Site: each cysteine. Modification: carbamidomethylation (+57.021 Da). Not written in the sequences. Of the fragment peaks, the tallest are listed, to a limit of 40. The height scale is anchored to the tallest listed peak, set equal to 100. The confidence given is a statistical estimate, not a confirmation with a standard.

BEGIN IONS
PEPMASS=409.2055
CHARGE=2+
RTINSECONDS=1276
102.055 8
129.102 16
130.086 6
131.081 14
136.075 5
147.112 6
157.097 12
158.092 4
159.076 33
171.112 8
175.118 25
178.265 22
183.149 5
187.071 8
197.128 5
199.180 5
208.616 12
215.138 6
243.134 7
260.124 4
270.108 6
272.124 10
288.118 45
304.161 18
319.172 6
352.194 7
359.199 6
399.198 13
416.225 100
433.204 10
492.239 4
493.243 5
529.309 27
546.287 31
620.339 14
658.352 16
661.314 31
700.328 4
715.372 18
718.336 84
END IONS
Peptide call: VGDLEER
ID confidence: almost certain, 99%
Modifications: none | Formula: C33H56N10O14 | Mass error: -1.6 ppm | Explained intensity: 38% | Bond coverage: 6 of 6 | Neutral mass: 816.396 Da | Residues whose order the peaks leave open: none
Peak identities:
175.118	y1
304.161	y2
433.204	y3
546.287	y4
661.314	y5
718.336	y6
157.097	b2
272.124	b3
158.092	y1-17
700.328	y6-18
129.102	a2
102.055	immonium E
Further peaks fit a co-eluting peptide: TGELPGSR, 2+, precursor 408.71. Ions: b2 159.076, b3 288.118, y3 319.172, y4 416.225, y5 529.309, y6 658.352, y7 715.372

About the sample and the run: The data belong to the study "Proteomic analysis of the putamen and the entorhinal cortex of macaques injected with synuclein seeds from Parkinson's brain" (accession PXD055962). Recorded for this sample: organism: Papio (baboon). The protease here was trypsin. Which instrument and fragmentation? Orbitrap Fusion Lumos and HCD.